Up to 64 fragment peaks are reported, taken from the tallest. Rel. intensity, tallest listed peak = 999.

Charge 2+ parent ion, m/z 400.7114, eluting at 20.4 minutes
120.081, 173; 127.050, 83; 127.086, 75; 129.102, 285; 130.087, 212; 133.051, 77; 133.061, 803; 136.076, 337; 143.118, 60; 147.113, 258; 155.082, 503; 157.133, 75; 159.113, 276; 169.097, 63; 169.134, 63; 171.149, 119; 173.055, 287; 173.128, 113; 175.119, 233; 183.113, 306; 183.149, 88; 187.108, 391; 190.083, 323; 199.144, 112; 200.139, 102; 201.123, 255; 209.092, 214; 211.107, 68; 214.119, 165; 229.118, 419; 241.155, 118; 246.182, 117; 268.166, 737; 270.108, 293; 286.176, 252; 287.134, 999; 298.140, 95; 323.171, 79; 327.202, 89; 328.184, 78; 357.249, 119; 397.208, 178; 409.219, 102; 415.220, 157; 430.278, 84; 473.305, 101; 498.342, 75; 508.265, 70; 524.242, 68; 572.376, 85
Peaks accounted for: 133.06 (y1), 190.08 (y2), 287.13 (y3), 187.11 (b2), 286.18 (b3), 173.06 (y2-NH3), 270.11 (y3-NH3), 169.10 (b2-H2O), 268.17 (b3-H2O), 159.11 (a2), 127.09 (internal-PG-CO), 155.08 (internal-PG), 171.15 (internal-VV-CO), 199.14 (internal-VV), 201.12 (internal-VE-CO), 211.11 (internal-VE-H2O), 229.12 (internal-VE), 328.18 (internal-VVE), 415.22 (internal-SVVE)
Rank 1: VSVVEPGN
Confidence: 0.95
Mods: none | Calculated mass: 799.4076 Da | Backbone bonds with an ion: 5 of 7 | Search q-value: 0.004 | Protein match: D-beta-hydroxybutyrate dehydrogenase, mitochondrial (Bdh1, Q80XN0) | Residues: 233-240 | Organism: Mus musculus | Neutral mass: 799.408 Da | Cleavage: one end was not made by the enzyme

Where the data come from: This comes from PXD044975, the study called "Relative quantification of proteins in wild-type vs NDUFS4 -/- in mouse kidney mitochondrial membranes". Sample source (organism): Mus musculus. Conditions of this sample: material: kidney mitochondrial membranes; genotype: Ndufs4 knockout (-/-); health: Leigh syndrome model; time: age 4-5 weeks. The enzyme used for digestion was trypsin. Instrument and fragmentation method: Q Exactive HF, HCD.